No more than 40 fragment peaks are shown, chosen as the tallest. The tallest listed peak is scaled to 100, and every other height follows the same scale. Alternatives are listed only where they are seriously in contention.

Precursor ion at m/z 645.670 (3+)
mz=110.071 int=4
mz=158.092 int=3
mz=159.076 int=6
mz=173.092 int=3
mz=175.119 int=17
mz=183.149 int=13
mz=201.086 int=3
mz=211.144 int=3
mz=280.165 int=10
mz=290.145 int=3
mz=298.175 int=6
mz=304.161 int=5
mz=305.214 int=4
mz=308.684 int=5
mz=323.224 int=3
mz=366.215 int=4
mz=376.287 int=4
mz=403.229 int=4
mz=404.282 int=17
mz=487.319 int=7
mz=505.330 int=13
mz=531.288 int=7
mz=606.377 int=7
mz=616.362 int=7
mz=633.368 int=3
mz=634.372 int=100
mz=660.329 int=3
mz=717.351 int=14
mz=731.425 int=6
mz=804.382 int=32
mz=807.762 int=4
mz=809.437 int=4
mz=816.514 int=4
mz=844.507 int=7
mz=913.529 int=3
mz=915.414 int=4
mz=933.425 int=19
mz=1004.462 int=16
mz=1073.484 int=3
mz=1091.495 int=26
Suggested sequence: (tmtpro)-VTEPISAESGEQVER (confidence 99%)
Theoretical neutral mass: 1933.9917 Da
Species: Homo sapiens
Precursor neutral mass: 1933.988 Da
Residues whose order the peaks leave open: none
Labelled peaks: 158.092 y1-NH3, 159.076 int(SA), 173.092 int(AE-CO), 175.119 y1, 183.149 int(PI-CO), 201.086 int(AE), 211.144 int(PI), 280.165 int(PIS-H2O), 298.175 int(PIS), 304.161 y2, 305.214 whole tag, 376.287 a1, 403.229 y3, 404.282 b1, 487.319 b2-H2O, 505.330 b2, 531.288 y4, 606.377 a3, 616.362 b3-H2O, 634.372 b3, 660.329 y5, 717.351 y6, 731.425 b4, 804.382 y7, 816.514 a5, 844.507 b5, 913.529 b6-H2O, 915.414 y8-H2O, 933.425 y8, 1004.462 y9, 1073.484 y10-H2O, 1091.495 y10

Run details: The sample was taken from Homo sapiens. The protease here was trypsin. Mass spectrometer Orbitrap Exploris 480, fragmentation HCD.